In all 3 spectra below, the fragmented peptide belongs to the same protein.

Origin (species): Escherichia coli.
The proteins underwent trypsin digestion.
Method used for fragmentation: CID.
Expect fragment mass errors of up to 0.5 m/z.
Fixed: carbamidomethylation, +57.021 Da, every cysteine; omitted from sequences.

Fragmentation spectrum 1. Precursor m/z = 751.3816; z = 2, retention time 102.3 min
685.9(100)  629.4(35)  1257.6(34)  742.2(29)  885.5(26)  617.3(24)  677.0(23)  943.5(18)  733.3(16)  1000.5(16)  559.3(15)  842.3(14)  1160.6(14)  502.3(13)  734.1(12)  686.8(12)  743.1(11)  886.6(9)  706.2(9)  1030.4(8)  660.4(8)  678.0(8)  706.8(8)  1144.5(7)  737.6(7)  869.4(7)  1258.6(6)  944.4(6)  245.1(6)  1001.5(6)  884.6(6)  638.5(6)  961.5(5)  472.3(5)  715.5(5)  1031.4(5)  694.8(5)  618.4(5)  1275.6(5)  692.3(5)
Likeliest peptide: DLLCDPQTSGGLLL (confidence 99%)
Assigned peaks:
y2	245.1
y5	472.3
b4	502.3
y6	559.3
b5	617.3
b5 iso1	618.4
y7	660.4
precursor-H2O 2+	742.2
b7	842.3
y9	885.5
y9 iso1	886.6
b8	943.5
b8 iso1	944.4
y10	1000.5
y10 iso1	1001.5
b9	1030.4
b9 iso1	1031.4
b11	1144.5
y11	1160.6
b12	1257.6
b12 iso1	1258.6

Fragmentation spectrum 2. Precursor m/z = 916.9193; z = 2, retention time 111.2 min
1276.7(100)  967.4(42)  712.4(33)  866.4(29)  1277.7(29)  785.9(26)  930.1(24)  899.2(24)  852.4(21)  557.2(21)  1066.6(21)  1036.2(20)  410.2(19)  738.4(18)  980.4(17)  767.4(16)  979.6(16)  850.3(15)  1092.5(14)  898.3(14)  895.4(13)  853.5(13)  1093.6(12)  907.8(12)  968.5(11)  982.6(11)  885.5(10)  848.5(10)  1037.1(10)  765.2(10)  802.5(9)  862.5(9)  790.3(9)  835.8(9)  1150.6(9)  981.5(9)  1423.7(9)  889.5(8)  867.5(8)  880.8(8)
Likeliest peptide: DFFM(ox)PIVDNPFDFGR (confidence 99%)
Assigned peaks:
b3	410.2
b4	557.2
y12 2+	712.4
y6	738.4
b6	767.4
y13 2+	785.9
b7-H2O	848.5
y7	852.4
y7 iso1	853.5
b7	866.4
b7 iso1	867.5
precursor-H2O 2+	907.8
y8	967.4
y8 iso1	968.5
b8	981.5
y9	1066.6
y11	1276.7
y11 iso1	1277.7
y12	1423.7

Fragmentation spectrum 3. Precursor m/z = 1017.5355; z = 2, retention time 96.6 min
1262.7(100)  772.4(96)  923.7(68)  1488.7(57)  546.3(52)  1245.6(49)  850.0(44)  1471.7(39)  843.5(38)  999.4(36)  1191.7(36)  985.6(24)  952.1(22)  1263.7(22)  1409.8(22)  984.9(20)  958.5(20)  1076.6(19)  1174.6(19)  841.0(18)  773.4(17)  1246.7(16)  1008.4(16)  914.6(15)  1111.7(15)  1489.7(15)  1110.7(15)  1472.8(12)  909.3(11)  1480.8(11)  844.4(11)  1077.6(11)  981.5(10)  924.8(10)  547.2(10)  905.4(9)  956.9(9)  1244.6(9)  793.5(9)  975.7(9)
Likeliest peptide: QAGIALAGGHSIDAPEPIFGL (confidence 99%)
Assigned peaks:
y5	546.3
y5 iso1	547.2
y7	772.4
y7 iso1	773.4
b17 2+	793.5
y8	843.5
y8 iso1	844.4
b18 2+	850.0
b19 2+	923.7
b20 2+	952.1
y9	958.5
precursor-H2O 2+	1008.4
b12	1076.6
b12 iso1	1077.6
b13-NH3	1174.6
b13	1191.7
b14-H2O	1244.6
b14-NH3	1245.6
b14-NH3 iso1	1246.7
b14	1262.7
b14 iso1	1263.7
y14	1409.8
b16-NH3	1471.7
b16-NH3 iso1	1472.8
y15	1480.8
b16	1488.7
b16 iso1	1489.7

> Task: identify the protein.
Selenide, water dikinase (selD, P66794).

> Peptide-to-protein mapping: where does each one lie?
DFFMPIVDNPFDFGR (68-82), QAGIALAGGHSIDAPEPIFGL (131-151), DLLCDPQTSGGLLL (294-307).

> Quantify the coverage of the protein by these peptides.
50 of 347 amino acid residues (14%).